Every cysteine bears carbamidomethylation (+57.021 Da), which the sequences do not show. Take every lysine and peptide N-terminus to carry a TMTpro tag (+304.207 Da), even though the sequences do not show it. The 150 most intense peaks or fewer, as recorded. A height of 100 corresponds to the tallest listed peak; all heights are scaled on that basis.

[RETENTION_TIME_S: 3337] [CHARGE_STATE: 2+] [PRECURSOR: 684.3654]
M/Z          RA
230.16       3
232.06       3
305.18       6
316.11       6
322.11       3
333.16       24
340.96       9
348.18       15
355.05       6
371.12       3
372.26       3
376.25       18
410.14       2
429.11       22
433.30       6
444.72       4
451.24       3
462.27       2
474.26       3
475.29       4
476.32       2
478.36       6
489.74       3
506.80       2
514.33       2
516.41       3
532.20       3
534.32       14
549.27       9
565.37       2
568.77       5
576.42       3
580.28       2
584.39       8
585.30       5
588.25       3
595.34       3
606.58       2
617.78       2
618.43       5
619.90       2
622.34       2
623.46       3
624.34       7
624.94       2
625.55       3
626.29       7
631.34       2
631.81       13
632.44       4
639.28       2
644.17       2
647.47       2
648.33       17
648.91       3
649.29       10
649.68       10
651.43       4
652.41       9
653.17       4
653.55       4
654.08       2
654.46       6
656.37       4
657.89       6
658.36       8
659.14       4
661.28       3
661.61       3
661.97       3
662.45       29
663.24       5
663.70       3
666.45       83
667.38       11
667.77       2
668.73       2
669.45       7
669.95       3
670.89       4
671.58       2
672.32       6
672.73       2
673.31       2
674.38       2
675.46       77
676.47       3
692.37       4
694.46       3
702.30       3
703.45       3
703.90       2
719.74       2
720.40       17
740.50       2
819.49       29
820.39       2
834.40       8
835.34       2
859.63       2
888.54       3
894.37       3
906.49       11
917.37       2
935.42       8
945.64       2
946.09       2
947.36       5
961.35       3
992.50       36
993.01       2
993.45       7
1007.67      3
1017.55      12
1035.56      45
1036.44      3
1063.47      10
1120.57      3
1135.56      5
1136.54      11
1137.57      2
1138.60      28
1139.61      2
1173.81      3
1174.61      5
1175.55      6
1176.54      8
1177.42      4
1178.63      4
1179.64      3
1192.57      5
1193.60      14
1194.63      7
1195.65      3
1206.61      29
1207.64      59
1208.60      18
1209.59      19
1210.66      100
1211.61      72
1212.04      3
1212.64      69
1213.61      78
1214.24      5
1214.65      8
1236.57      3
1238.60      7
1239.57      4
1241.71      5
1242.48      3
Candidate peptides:
1. AGTWVSETGR: 99%
Modified residues: only the fixed ones
Calculated monoisotopic mass: 1366.7166 Da
Precursor mass error: -0.2 ppm
Explained intensity: 28%
Backbone bonds with an ion: 9 of 9
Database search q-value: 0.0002
Marked peaks: y2 at 232.06 | y3 at 333.16 | a1 at 348.18 | b1 at 376.25 | b2 at 433.30 | y4 at 462.27 | y5-NH3 at 532.20 | b3 at 534.32 | y5 at 549.27 | y6-NH3 at 631.34 | y6 at 648.33 | precursor-H2O 2+ at 675.46 | a4 at 692.37 | b4-H2O at 702.30 | b4 at 720.40 | b5 at 819.49 | b5 iso1 at 820.39 | y7 at 834.40 | y7 iso1 at 835.34 | b6-H2O at 888.54 | b6 at 906.49 | y8 at 935.42 | y9 at 992.50 | b7-H2O at 1017.55 | b7 at 1035.56 | b7 iso1 at 1036.44 | b8 at 1136.54 | b8 iso1 at 1137.57 | b9-H2O at 1175.55 | b9 at 1193.60 | b9 iso1 at 1194.63

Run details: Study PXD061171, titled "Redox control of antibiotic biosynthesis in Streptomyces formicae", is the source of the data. The biological source of the sample is Streptomyces formicae. The digesting enzyme was trypsin. MS/MS on Orbitrap Eclipse, fragmentation by CID. MS2 resolution: low (0.5 m/z tolerance).